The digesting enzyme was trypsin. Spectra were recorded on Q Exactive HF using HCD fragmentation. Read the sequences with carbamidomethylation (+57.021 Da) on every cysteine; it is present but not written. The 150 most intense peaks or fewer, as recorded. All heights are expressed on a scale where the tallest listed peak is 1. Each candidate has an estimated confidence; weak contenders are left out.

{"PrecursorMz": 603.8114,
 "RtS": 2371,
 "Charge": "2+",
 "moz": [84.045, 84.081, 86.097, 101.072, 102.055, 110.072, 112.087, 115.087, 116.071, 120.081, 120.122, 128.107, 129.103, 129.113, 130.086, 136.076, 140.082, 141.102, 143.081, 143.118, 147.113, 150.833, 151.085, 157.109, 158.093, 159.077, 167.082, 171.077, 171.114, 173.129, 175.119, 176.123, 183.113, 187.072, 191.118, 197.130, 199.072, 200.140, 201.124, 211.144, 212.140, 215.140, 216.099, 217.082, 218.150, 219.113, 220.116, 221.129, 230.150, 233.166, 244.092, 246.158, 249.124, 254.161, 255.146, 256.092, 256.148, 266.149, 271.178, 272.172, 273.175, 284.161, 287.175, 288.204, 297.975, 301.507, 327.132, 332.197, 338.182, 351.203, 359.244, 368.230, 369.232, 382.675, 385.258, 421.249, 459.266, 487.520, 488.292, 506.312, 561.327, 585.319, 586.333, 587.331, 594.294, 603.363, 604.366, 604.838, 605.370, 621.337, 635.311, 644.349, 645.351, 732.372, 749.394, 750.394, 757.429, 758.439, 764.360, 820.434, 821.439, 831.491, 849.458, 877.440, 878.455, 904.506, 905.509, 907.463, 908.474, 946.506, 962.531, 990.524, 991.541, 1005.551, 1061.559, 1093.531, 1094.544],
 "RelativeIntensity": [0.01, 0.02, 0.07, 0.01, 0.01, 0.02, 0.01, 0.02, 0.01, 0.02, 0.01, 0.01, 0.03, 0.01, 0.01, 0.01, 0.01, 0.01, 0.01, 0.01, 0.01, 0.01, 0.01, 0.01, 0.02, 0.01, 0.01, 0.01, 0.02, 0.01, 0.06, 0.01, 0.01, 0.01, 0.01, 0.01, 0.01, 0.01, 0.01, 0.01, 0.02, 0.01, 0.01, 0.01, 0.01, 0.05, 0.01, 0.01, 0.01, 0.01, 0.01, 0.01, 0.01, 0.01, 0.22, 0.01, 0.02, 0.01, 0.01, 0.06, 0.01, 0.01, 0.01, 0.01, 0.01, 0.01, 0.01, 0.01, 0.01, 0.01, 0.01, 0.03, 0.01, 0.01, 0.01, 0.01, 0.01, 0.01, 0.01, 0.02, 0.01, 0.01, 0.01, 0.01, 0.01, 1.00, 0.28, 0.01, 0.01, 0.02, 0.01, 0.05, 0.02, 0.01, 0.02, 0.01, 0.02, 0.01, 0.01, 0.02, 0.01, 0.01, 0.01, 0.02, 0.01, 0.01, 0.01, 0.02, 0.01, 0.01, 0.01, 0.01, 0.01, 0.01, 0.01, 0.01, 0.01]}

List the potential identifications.
1) LGESAQDFALR (confidence 0.85)
2) IGESAQDFALR (confidence 0.15)

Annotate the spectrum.
84.05 immonium E-H2O, 86.10 immonium L/I, 101.07 immonium Q, 102.06 immonium E, 112.09 immonium R-NH3, 120.08 immonium F, 129.11 immonium R, 143.12 a2, 157.11 y1-H2O, 158.09 y1-NH3, 171.11 b2, 175.12 y1, 176.12 y1 iso1, 271.18 y2-NH3, 288.20 y2, 332.20 internal FAL, 359.24 y3, 506.31 y4, 621.34 y5, 732.37 y6-NH3, 749.39 y6, 750.39 y6 iso1, 820.43 y7, 821.44 y7 iso1, 907.46 y8, 908.47 y8 iso1, 1093.53 y10, 1094.54 y10 iso1

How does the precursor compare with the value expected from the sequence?
m/z (calc) = 603.8093; error = +3.5 ppm.

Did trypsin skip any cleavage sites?
No missed sites.

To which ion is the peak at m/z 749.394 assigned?
Peak m/z 749.394 -> y6: the last 6 residues (QDFALR), charge 1+.

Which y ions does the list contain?
y1, y2, y3, y4, y5, y6, y7, y8 and y10.